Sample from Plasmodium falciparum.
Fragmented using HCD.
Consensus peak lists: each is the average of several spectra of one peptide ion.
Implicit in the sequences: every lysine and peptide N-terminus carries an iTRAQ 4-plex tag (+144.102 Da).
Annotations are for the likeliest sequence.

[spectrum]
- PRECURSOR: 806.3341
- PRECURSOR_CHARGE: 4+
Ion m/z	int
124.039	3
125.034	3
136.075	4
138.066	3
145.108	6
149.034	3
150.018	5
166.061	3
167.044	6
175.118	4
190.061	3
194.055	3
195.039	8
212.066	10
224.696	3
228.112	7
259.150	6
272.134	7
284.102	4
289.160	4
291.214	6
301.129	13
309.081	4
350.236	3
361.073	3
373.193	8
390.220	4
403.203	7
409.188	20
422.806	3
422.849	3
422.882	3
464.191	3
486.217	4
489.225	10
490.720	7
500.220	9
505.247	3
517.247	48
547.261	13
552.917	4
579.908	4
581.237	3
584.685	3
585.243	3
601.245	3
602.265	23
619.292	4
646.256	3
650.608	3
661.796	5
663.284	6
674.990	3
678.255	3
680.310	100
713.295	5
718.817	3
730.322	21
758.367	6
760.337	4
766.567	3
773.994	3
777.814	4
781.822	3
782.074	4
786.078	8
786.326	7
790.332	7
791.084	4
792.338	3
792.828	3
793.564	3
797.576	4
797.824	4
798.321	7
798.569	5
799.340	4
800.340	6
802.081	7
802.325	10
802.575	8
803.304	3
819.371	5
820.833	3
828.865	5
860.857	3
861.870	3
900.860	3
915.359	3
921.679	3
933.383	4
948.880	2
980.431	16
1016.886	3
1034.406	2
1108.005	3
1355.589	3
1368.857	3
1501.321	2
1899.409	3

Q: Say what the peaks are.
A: 136.08 is imm Y, 145.11 is whole tag, 175.12 is y1, 259.15 is b1, 272.13 is y2-NH3, 289.16 is y2, 301.13 is int. YH, 373.19 is b2, 403.20 is y3, 409.19 is y6++, 464.19 is int. YHY, 490.72 is y7++, 500.22 is y4-NH3, 517.25 is y4, 547.26 is y8++, 585.24 is b4-NH3, 602.27 is b4, 661.80 is y10++, 663.28 is y5-NH3, 680.31 is y5, 713.30 is b5-NH3, 718.82 is y11++, 730.32 is b5, 760.34 is y12-CH4SO++, 790.33 is precursor-CH4SO++++, 792.34 is y12++, 792.83 is y12++ isotope, 799.34 is b6-H2O, 802.08 is precursor-NH3++++, 802.33 is precursor-NH3++++ isotope, 802.58 is precursor-NH3++++ 2nd isotope, 828.87 is y13-CH4SO++, 860.86 is y13++, 915.36 is b7-NH3, 980.43 is y7

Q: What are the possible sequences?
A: NNDNQSDNNNNNHM[Oxidation]NNDIYHYNNNR
Confidence: near certain

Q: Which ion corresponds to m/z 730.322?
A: The peak at m/z 730.322 is assigned to b5, which represents the first 5 residues (NNDNQ), charge 1+.

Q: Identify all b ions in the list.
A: b1, b2, b4 and b5.

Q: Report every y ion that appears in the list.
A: y1, y2, y3, y4, y5, y6, y7, y8, y10, y11, y12 and y13.